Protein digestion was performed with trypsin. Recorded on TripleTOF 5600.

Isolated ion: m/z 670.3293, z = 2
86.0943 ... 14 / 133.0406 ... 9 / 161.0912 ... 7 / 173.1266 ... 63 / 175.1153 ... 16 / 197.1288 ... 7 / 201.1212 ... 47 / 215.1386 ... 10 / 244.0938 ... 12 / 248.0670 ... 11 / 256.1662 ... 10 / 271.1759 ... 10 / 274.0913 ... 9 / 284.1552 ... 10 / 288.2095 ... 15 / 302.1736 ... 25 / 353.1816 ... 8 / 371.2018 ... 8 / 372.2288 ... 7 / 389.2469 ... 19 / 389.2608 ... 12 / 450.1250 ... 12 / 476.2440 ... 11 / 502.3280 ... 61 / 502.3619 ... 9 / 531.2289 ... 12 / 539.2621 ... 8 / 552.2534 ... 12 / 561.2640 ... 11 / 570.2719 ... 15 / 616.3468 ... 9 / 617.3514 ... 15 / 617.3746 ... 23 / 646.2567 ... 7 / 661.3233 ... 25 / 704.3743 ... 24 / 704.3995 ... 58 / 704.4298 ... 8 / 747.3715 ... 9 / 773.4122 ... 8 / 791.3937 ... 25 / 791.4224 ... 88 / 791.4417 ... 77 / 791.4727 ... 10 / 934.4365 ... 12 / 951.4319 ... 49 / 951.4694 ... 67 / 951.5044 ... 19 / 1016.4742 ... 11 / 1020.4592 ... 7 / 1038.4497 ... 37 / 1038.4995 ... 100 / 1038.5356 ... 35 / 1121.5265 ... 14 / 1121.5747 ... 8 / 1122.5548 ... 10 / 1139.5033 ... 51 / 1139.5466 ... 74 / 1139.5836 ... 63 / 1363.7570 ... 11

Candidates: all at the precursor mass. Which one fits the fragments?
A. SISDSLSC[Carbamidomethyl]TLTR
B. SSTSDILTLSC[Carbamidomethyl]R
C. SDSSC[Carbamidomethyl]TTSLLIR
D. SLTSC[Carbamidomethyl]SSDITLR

SLTSC[Carbamidomethyl]SSDITLR, labeled D. Matched b and y ion counts: 4 for A, 0 for B, 0 for C and 11 for D.

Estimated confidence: 99%
Labelled peaks:
immonium L/I	86.0943
a2	173.1266
internal-LT-H2O	197.1288
b2	201.1212
internal-LT	215.1386
y2-NH3	271.1759
b3-H2O	284.1552
b3	302.1736
y3-NH3	372.2288
y3	389.2469
y4	502.3280
b5-H2O	531.2289
y10-H2O^2	561.2640
y10^2	570.2719
y5	617.3514
prec-H2O^2	661.3233
y6	704.3995
y7-H2O	773.4122
y7	791.4224
y8-NH3	934.4365
y8	951.4694
y9-H2O	1020.4592
y9	1038.4995
y10-H2O	1121.5265
y10	1139.5466